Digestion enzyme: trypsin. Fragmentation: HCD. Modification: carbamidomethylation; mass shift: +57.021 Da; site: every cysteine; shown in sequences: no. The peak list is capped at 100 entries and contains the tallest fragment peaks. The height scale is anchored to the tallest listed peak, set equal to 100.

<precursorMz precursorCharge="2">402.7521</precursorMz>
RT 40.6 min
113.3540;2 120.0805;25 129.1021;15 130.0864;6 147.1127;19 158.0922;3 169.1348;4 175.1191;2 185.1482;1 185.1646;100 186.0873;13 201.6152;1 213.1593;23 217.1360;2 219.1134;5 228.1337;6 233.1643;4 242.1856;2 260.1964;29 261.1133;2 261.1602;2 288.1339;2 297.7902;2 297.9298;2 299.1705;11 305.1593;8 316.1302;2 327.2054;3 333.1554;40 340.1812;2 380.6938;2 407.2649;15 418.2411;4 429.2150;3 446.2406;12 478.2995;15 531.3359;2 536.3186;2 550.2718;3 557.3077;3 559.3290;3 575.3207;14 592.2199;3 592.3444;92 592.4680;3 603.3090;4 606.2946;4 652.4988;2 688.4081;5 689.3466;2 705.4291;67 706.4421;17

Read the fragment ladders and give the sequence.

Since the precursor at m/z 402.7521 has charge 2+, its neutral mass is 803.490 Da.

y series from the C-terminal end, starting value H2O + H+ (19.018):
y1 147.1127: +128.0949 = K
y2 260.1964: +113.0837 = L/I
y3 407.2649: +147.0685 = F
y4 478.2995: +71.0346 = A
y5 592.3444: +114.0449 = N
y6 705.4291: +113.0847 = L/I
Remainder from the last y ion to MH+: 99.07 = V

From a start of one proton (1.007), the b ions read from the N-terminal end:
b2 213.1593: +212.1520 = possibly L/I + V (order not shown)
b3 327.2054: +114.0461 = N

The peptide matched here is VLNAFLK; its mass is calculated as 803.491 Da. The ladders do not distinguish L from I.

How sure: 99%
Peaks accounted for:
  147.1127 y1
  260.1964 y2
  407.2649 y3
  478.2995 y4
  592.3444 y5
  705.4291 y6
  213.1593 b2
  327.2054 b3
  129.1021 y1-H2O
  130.0864 y1-NH3
  242.1856 y2-H2O
  575.3207 y5-NH3
  688.4081 y6-NH3
  185.1646 a2
  158.0922 internal-NA-CO
  186.0873 internal-NA
  219.1134 internal-AF
  228.1337 internal-LN
  233.1643 internal-FL-CO
  261.1602 internal-FL
  299.1705 internal-LNA
  333.1554 internal-NAF
  446.2406 internal-LNAF
  120.0805 Imm-F